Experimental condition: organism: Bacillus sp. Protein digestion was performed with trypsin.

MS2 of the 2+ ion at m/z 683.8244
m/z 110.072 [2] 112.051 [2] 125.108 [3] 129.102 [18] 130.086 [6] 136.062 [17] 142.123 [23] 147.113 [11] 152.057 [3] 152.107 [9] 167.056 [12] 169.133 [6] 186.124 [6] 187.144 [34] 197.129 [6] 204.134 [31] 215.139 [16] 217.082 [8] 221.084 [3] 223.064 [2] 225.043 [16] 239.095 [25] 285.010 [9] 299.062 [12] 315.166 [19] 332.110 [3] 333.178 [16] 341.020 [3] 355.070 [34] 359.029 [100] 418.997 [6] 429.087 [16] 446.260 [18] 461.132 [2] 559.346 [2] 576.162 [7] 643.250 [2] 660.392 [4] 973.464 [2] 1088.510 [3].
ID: LTDDDM[+15.9949]TIIEGK (very high, 99%)
Formula: C56H95N13O24S
Theoretical neutral mass: 1365.6334 Da
Intensity explained: 37%
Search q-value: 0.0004
Observed mass: 1365.634 Da
Stretches of unproven order: L1-T2, D3-M6
Labelled peaks: 147.113 [y1 +K], 204.134 [y2 +G], 333.178 [y3 +E], 446.260 [y4 +I], 559.346 [y5 +I], 660.392 [y6 +T], 215.139 [b2 +LT], 129.102 [y1-H2O], 130.086 [y1-NH3], 186.124 [y2-H2O], 315.166 [y3-H2O], 1088.510 [y10-CH4SO], 197.129 [b2-H2O], 187.144 [a2], 332.110 [TDD internal]